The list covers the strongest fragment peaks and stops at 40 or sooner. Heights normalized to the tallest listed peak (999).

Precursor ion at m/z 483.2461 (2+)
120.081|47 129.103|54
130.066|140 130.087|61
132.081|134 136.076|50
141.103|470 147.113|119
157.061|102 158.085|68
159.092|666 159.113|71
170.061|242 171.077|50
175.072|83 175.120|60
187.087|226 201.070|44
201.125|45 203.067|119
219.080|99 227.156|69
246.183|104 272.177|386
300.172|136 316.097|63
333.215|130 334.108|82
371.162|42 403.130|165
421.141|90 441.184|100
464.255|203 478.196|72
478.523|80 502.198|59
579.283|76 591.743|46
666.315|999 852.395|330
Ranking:
1. LWSDMSVK: 99%
PTMs: none | Monoisotopic mass: 964.4688 Da | Intensity explained: 62% | Bond coverage: 7 of 7 | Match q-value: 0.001 | Source protein: Beta-hexosaminidase (MGAL_10B046843, A0A8B6FAD1) | Organism: Mytilus galloprovincialis | Residues the ladder does not order: none
Annotation: 129.103 = y1-H2O; 130.087 = y1-NH3; 147.113 = y1; 159.092 = Imm-W; 175.072 = int(SD-CO); 201.070 = int(MS-H2O); 203.067 = int(SD); 219.080 = int(MS); 246.183 = y2; 272.177 = a2; 300.172 = b2; 316.097 = int(SDM-H2O); 333.215 = y3; 334.108 = int(SDM); 421.141 = int(SDMS); 464.255 = y4; 579.283 = y5; 666.315 = y6; 852.395 = y7

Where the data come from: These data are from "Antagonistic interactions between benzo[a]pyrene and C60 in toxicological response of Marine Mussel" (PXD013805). The origin of the sample is Mytilus galloprovincialis. The sample: material: digestive gland. Digestion of the proteins employed trypsin. Source instrument: LTQ Orbitrap Velos.